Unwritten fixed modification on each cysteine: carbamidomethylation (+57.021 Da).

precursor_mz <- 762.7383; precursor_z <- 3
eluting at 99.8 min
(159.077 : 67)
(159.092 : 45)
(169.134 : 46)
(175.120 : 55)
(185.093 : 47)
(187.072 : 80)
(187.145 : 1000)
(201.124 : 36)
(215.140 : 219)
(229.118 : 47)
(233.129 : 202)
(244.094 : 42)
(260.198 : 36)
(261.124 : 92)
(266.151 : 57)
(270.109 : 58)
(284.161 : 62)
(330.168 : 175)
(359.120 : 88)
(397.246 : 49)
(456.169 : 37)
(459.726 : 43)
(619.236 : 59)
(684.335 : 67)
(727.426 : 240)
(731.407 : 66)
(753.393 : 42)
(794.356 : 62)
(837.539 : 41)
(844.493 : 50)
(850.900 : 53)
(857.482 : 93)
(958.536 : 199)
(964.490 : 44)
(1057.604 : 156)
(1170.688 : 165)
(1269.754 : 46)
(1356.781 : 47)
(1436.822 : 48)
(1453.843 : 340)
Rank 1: TLDAGDPYPSVLVNLNNDLKK, probability 99%
PTMs: none
Chemical formula: C101H164N26O34
Calculated mass: 2285.1903 Da
Error: +1.2 ppm
Bonds covered: 11 of 20
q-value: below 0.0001
Protein match: Uncharacterized protein (A0A8R1WJ24)
Residues: 47-67
Taxon: Bombyx mori
Neutral mass: 2285.193 Da
What each peak is:
- 187.145: a2
- 1453.843: y13
- 727.426: y13^2+
- 215.140: b2
- 233.129: int. PY-CO
- 958.536: y8
- 330.168: b3
- 1170.688: y10
- 1057.604: y9
- 857.482: y15^2+
- 261.124: int. PY
- 359.120: int. DAGD
- 187.072: int. DA
- 159.077: int. DA-CO
- 731.407: y6
- 284.161: int. PSV
- 270.109: int. GDP
- 266.151: int. PSV-H2O
- 844.493: y7
- 397.246: int. PSVL
- 1436.822: y13-NH3
- 185.093: int. PS
- 229.118: int. LD
- 1356.781: y12
- 1269.754: y11
- 244.094: int. DAG
- 201.124: int. LD-CO

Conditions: Sample from Bombyx mori. Sample details: material: whole animal; time: pupa, day 3 post-pupation; stage: pupa. For digestion, trypsin was used. The fragmentation method was HCD, and the measurements were made on Orbitrap Exploris 480.